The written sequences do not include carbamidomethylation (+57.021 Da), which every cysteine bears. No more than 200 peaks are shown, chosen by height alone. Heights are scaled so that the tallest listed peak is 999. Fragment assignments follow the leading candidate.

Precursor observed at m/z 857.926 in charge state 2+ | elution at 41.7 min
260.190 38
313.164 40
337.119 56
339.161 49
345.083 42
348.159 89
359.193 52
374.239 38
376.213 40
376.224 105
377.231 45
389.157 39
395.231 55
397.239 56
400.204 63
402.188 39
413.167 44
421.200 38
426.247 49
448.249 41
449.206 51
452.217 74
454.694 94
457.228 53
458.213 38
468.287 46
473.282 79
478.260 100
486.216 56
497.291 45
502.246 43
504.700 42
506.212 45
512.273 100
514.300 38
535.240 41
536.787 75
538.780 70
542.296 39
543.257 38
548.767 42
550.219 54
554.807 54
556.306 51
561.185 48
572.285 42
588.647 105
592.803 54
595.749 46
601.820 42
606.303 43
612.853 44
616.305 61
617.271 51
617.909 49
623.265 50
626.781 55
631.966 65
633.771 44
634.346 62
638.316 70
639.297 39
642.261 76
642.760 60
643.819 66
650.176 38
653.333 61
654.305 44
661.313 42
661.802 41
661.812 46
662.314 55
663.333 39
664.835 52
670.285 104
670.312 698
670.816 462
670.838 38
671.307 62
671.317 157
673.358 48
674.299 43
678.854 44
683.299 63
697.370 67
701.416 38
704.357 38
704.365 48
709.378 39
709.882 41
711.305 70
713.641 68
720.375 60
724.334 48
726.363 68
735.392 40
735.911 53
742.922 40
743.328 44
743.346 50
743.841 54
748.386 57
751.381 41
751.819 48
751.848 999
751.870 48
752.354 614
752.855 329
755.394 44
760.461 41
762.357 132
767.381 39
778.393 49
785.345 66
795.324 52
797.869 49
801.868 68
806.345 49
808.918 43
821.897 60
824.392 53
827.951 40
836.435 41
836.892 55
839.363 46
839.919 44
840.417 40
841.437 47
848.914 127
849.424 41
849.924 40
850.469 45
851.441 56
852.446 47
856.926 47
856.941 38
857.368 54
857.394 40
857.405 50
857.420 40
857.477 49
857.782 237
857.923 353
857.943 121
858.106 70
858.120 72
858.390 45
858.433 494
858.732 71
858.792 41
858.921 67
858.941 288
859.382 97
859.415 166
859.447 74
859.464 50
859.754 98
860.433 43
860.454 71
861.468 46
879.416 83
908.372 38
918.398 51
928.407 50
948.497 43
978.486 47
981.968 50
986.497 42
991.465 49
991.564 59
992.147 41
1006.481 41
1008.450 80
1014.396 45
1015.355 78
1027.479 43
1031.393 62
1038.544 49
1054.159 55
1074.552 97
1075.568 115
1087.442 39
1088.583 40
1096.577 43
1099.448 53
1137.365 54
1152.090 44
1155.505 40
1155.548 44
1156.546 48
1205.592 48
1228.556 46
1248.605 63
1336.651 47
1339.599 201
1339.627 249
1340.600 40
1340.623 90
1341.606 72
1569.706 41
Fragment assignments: internal YPS (348.16), y3 (374.24), b3 (376.22), b3+i (377.23), b4 (473.28), b5-H2O (542.30), y11-CH4SO²⁺ (638.32), y11-H2O²⁺ (661.31), y11-NH3²⁺ (661.81), y11-NH3²⁺+i (662.31), y11²⁺ (670.31), y11²⁺+i (670.82), y11²⁺+2i (671.32), y12-NH3²⁺ (743.35), y12²⁺ (751.85), y12²⁺+i (752.35), y12²⁺+2i (752.86), b7 (836.44), p-H2O²⁺ (848.91), p²⁺ (857.92), y7 (879.42), y8 (1008.45), y9 (1155.55), y9+i (1156.55), y11 (1339.63), y11+i (1340.62), b11 (1341.61)
Proposed sequence: IVYPSFEEM(ox)QTNLK (90%)
Modified residues: oxidation on M9 | Calculated monoisotopic mass: 1713.8284 Da | Protein's organism: Candidatus Lokiarchaeum | Observed mass: 1713.837 Da | Residues the ladder does not order: I1-V2, E8-T11, N12-K14

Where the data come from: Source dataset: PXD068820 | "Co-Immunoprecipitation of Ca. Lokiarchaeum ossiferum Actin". The origin of the sample is Candidatus Lokiarchaeum ossiferum. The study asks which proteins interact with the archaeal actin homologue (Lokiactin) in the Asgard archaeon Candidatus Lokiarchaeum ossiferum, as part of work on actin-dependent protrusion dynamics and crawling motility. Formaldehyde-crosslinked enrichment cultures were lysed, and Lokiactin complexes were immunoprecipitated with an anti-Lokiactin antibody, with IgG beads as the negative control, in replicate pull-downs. The proteins underwent trypsin digestion. The instrument in this experiment was timsTOF HT.